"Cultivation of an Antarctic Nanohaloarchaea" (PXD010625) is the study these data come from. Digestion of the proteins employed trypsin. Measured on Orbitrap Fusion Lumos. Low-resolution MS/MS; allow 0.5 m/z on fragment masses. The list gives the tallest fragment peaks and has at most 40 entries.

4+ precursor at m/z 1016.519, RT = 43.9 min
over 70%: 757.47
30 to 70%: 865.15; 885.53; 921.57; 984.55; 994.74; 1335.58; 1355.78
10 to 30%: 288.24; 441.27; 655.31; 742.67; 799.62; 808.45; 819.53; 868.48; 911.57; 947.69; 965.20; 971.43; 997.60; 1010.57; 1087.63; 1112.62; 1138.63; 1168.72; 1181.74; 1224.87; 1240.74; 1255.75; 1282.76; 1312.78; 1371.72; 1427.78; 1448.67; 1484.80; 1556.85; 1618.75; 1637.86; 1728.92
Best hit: MILSDADILDRLAEGDLVVEPLDDVDQQVQPASVDLR
Match confidence: fairly high
Modified residues: none
Elemental formula: C174H288N46O63S
Monoisotopic mass: 4062.0467 Da
Bonds covered: 13 of 36
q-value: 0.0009
Order not fixed by the main ion series: M1-D10, R11-A13, G15-D16, V19-V25, P31-D35, L36-R37
Annotation:
m/z 288.24: y2
m/z 757.47: y7
m/z 865.15: b16++
m/z 868.48: y8-NH3
m/z 885.53: y8
m/z 921.57: b17++
m/z 971.43: b18++
m/z 984.55: y9
m/z 1087.63: b10
m/z 1112.62: y10
m/z 1240.74: y11
m/z 1355.78: y12
m/z 1427.78: b13
m/z 1556.85: b14
m/z 1728.92: b16